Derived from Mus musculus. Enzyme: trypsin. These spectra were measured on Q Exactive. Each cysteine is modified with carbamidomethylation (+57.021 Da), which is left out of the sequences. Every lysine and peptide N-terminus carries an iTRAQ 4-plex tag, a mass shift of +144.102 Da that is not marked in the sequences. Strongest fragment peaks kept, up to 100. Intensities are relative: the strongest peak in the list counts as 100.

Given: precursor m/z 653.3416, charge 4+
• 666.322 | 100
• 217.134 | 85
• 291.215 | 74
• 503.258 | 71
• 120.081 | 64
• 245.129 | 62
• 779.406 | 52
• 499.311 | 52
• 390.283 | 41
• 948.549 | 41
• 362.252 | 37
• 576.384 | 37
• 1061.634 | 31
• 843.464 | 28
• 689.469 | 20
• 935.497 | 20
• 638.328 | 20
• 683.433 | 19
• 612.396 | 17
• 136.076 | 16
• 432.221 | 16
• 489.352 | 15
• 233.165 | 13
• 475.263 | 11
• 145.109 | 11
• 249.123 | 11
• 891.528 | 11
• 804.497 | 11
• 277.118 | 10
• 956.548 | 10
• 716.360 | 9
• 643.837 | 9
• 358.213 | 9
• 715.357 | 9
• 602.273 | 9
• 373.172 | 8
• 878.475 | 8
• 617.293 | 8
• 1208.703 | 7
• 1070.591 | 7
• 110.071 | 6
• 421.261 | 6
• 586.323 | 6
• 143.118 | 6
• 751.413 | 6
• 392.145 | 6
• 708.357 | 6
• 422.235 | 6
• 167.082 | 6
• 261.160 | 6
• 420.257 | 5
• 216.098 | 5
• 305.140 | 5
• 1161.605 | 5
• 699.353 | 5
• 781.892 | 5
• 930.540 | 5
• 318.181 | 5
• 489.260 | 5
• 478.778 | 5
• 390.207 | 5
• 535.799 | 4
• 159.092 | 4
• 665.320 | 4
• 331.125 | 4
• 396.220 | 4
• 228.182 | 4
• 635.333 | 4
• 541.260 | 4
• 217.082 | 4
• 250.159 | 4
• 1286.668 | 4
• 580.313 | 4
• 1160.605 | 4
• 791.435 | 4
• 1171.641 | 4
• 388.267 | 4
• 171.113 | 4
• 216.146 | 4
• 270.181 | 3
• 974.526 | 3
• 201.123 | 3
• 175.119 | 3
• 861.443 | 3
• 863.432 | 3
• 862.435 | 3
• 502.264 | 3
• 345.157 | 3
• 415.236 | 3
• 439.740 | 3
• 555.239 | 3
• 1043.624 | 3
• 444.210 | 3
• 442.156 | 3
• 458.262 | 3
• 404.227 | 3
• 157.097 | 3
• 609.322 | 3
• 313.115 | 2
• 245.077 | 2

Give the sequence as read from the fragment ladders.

From precursor m/z 653.3416 and charge 4+, the neutral mass comes to 2609.337 Da.

y ions read from the C-terminal end; the starting point is water plus a proton (19.018):
y1 291.215: +272.197 = K(+144.10)
y2 362.252: +71.037 = A
y3 499.311: +137.059 = H
y4 612.396: +113.085 = L/I
y5 683.433: +71.037 = A
y6 843.464: +160.031 = C(+57.02)
y7 956.548: +113.084 = L/I
y8 1070.591: +114.043 = N
y9 1171.641: +101.050 = T
y10 1286.668: +115.027 = D
Step from the final y ion to the whole peptide (MH+): 1323.68 = a gap of unknown composition

We read the b series from the N-terminus, starting from a proton (1.007):
b1 216.146: +215.139 = A with the terminal +144.10
b3 432.221: +216.075 = a gap consistent with D + T, or E + S
b4 503.258: +71.037 = A
b5 666.322: +163.064 = Y
b6 779.406: +113.084 = L/I
b7 878.475: +99.069 = V
b8 935.497: +57.022 = G

From b 935.497, y 1286.668 and the neutral mass: 389.19 = a gap of unknown composition

Together the steps give A[216.075 Da]AYLVG[389.19 Da]DTNLCALHAK, with each open stretch written as its mass. Any L could be I.

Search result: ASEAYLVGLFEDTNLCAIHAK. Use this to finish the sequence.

- SE: calculated 216.075, observed 216.075
- LFE: calculated 389.195, observed 389.19
Peptide mass: 2609.340 Da (calculated).

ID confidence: high
Ions assigned: 110.071 is imm(H), 120.081 is imm(F), 136.076 is imm(Y), 143.118 is internal-GL-CO, 145.109 is cleaved tag, 157.097 is internal-VG, 171.113 is internal-GL, 216.098 is internal-TN, 216.146 is b1, 217.082 is internal-SE, 233.165 is internal-LF-CO, 245.077 is internal-ED, 249.123 is internal-FE-CO, 250.159 is y3^2, 261.160 is internal-LF, 270.181 is internal-LVG, 277.118 is internal-FE, 291.215 is y1, 313.115 is internal-DTN-H2O, 318.181 is internal-GLF, 331.125 is internal-DTN, 345.157 is internal-LCA, 362.252 is y2, 392.145 is internal-FED, 404.227 is a3, 422.235 is y6^2, 432.221 is b3, 444.210 is internal-DTNL, 475.263 is a4, 478.778 is y7^2, 499.311 is y3, 503.258 is b4, 535.799 is y8^2, 586.323 is y9^2, 612.396 is y4, 638.328 is a5, 643.837 is y10^2, 666.322 is b5, 683.433 is y5, 699.353 is y11-H2O^2, 708.357 is y11^2, 751.413 is a6, 779.406 is b6, 781.892 is y12^2, 843.464 is y6, 878.475 is b7, 935.497 is b8, 956.548 is y7, 1070.591 is y8, 1171.641 is y9, 1286.668 is y10